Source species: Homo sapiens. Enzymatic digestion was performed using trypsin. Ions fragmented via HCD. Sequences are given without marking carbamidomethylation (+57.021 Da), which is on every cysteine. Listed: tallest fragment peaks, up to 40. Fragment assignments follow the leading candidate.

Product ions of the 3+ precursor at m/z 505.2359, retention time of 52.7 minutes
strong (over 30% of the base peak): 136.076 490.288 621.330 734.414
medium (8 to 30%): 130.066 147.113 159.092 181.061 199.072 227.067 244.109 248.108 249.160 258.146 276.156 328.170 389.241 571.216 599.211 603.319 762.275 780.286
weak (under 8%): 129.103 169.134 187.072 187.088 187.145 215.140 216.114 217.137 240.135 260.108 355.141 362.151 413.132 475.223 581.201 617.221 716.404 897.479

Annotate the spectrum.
[(147.11, "y1"), (276.16, "y2"), (389.24, "y3"), (490.29, "y4"), (621.33, "y5"), (734.41, "y6"), (897.48, "y7"), (617.22, "b5"), (780.29, "b6"), (129.10, "y1-H2O"), (258.15, "y2-H2O"), (603.32, "y5-H2O"), (716.40, "y6-H2O"), (227.07, "b2-H2O"), (413.13, "b4-H2O"), (599.21, "b5-H2O"), (762.28, "b6-H2O"), (187.07, "int(EG)"), (187.15, "int(TL-CO)"), (215.14, "int(TL)"), (216.11, "int(GW-CO)"), (244.11, "int(GW)"), (475.22, "int(MTLE)"), (136.08, "imm. Y"), (159.09, "imm. W")]

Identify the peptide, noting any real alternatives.
EDEGWYLMTLEK
Confidence in the match: 99%